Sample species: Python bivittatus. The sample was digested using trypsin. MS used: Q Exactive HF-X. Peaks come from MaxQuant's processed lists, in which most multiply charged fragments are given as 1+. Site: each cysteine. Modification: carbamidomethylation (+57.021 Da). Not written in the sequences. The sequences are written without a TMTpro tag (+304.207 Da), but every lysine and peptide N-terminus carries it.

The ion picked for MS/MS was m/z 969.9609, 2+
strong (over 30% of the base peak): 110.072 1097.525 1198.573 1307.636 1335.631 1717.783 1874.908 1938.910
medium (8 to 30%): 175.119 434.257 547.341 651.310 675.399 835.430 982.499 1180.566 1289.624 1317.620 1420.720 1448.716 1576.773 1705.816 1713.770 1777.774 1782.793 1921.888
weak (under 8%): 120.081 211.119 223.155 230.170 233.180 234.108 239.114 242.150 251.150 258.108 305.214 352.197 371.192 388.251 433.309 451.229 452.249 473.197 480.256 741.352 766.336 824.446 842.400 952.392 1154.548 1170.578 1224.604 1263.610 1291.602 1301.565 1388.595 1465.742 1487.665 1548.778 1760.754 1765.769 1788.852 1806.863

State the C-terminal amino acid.
Asparagine (N).

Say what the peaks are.
234.108 -> y2 | 741.352 -> y6 | 842.400 -> y7 | 434.257 -> b1 | 547.341 -> b2 | 675.399 -> b3 | 835.430 -> b4 | 982.499 -> b5 | 1097.525 -> b6 | 1198.573 -> b7 | 1335.631 -> b8 | 1448.716 -> b9 | 1576.773 -> b10 | 1705.816 -> b11 | 1806.863 -> b12 | 473.197 -> y4-H2O | 1487.665 -> y12-H2O | 1180.566 -> b7-H2O | 1317.620 -> b8-H2O | 1788.852 -> b12-H2O | 1170.578 -> a7 | 1307.636 -> a8 | 1420.720 -> a9 | 1548.778 -> a10 | 1938.910 -> precursor | 211.119 -> internal TH-CO | 223.155 -> internal HI-CO | 239.114 -> internal TH | 242.150 -> internal IQ | 251.150 -> internal HI | 258.108 -> internal QE | 352.197 -> internal THI | 371.192 -> internal IQE | 480.256 -> internal THIQ | 110.072 -> immonium H | 120.081 -> immonium F | 305.214 -> tag ion

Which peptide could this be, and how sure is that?
EIQCFN[Deamidated]THIQETN 0.99

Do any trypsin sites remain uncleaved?
The peptide contains none.

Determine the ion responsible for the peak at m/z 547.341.
m/z 547.341 corresponds to b2, i.e. the first 2 residues (EI), charge 1+.

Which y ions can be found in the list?
y2, y6 and y7.